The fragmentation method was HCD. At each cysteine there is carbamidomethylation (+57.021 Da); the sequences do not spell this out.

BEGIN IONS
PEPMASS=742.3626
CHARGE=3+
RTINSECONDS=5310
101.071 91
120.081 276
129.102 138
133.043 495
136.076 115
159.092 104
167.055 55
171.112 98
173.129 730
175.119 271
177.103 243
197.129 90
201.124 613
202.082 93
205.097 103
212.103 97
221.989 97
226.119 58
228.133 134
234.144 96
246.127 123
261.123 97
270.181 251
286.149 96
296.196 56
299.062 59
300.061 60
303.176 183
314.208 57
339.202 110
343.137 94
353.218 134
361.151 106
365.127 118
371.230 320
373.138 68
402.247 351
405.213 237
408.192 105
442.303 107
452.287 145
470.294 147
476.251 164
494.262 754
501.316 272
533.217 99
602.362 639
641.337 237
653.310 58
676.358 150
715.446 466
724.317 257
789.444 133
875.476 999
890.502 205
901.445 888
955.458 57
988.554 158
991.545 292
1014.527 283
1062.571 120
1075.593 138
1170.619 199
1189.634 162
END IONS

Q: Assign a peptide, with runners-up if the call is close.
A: GFCSVQEDINSLCLTVVQR
Match probability: 99%
Also possible: n/a

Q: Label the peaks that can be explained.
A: 101.071 imm. Q, 120.081 imm. F, 133.043 imm. C(cam), 175.119 y1, 177.103 a2, 205.097 b2, 286.149 y2-NH3, 296.196 LTV-H2O internal, 303.176 y2, 314.208 LTV internal, 365.127 b3, 373.138 QED internal, 402.247 y3, 501.316 y4, 533.217 b5-H2O, 602.362 y5, 715.446 y6, 875.476 y7, 988.554 y8, 1075.593 y9, 1189.634 y10